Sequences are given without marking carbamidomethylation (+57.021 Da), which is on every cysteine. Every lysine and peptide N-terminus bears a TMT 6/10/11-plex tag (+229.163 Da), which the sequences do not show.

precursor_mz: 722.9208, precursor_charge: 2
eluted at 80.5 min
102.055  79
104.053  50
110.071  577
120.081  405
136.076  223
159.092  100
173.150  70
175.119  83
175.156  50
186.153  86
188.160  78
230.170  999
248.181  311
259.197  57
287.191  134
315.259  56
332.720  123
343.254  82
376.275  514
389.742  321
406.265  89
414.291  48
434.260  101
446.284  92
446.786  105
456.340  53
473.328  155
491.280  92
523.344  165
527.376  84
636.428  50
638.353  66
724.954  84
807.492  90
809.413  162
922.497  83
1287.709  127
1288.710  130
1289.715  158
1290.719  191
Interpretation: GFGFGNIFK (confidence 0.99)
Modifications: only the fixed ones
Chemical formula: C65[13C]8H107N13[15N]2O15
Mass error: -0.7 ppm
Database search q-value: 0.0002
Organism: Oreochromis niloticus
Measured neutral mass: 1443.827 Da
Order not fixed by the main ion series: G5-N6
Fragment annotation: 120.081 (F immonium), 230.170 (whole tag), 259.197 (a1+), 287.191 (b1+), 376.275 (y1+), 406.265 (a2+), 434.260 (b2+), 491.280 (b3+), 523.344 (y2+), 636.428 (y3+), 638.353 (b4+), 807.492 (y5+), 809.413 (b6+), 922.497 (b7+)

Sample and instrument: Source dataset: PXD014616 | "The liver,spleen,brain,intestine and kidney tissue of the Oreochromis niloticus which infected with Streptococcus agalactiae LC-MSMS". The material is from Oreochromis niloticus niloticus. Nile tilapia were infected with a virulent Streptococcus agalactiae strain (HN016) or its attenuated passage-derived strain (YM001), alongside uninfected controls, to study how the pathogen causes acute meningitis. Host tissues were analysed by TMT-labelled quantitative proteomics with high-pH peptide fractionation. Sample details: fraction: 10. The sample was digested using trypsin. The measurements used Q Exactive as the mass spectrometer and HCD for fragmentation.